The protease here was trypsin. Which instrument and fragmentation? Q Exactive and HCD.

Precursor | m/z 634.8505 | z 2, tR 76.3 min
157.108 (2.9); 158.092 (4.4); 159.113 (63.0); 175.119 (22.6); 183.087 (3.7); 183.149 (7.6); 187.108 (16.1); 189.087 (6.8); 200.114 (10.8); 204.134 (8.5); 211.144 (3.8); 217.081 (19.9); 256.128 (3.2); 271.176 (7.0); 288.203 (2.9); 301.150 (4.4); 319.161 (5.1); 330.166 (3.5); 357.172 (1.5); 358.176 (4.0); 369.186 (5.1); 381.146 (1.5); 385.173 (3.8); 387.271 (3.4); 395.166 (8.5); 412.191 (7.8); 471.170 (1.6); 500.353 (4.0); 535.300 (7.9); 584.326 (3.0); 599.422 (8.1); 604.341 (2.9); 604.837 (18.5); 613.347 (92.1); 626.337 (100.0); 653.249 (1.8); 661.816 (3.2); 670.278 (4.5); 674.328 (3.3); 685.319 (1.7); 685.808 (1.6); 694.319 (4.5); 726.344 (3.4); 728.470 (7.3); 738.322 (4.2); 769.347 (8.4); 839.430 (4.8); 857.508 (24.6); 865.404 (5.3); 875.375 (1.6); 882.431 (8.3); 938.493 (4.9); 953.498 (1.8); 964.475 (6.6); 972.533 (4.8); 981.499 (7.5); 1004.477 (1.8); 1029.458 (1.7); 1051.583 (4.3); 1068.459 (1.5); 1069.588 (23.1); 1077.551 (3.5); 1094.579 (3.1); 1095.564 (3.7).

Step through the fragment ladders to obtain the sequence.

Precursor (2+) at m/z 634.8505: neutral mass 1267.686 Da.

Beginning at water plus a proton (19.018), read the y ions from the C-terminus:
y1 175.119: +156.101 = R
y2 288.203: +113.084 = L/I
y3 387.271: +99.068 = V
y4 500.353: +113.082 = L/I
y5 599.422: +99.069 = V
y6 728.470: +129.048 = E
y7 857.508: +129.038 = E
y8 972.533: +115.025 = D
y9 1069.588: +97.055 = P
What remains between the final y ion and the whole peptide (MH+)? 199.11 = maybe A + Q; order not shown

Start at 1.007 (a proton) and follow the b series from the N-terminus:
b 200.114: +199.107 = maybe A + Q; order not shown
b 412.191: +212.077 = maybe D + P; order not shown
b 670.278: +258.087 = a mass that would fit E + E
b 769.347: +99.069 = V
b 882.431: +113.084 = L/I
b 981.499: +99.068 = V
b 1094.579: +113.080 = L/I
MH+ minus water minus the last b ion: 156.10 = R

Sequence with mass gaps: <199.107>PDEEVLVLR. Any L could be I.

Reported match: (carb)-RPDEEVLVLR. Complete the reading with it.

(carb)-R weighs 199.107, for the gap of 199.107.
The peptide's calculated mass is 1267.688 Da.

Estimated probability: 0.85
Explained peaks:
157.11 y1-18
158.09 y1-17
175.12 y1
200.11 b1
271.18 y2-17
288.20 y2
385.17 b6^2
387.27 y3
395.17 b3-17
412.19 b3
471.17 int. PDEE
500.35 y4
535.30 y9^2
599.42 y5
626.34 precursor-17^2
653.25 b5-17
670.28 b5
728.47 y6
769.35 b6
857.51 y7
865.40 b7-17
882.43 b7
953.50 a8
964.48 b8-17
972.53 y8
981.50 b8
1051.58 y9-18
1069.59 y9
1077.55 b9-17
1094.58 b9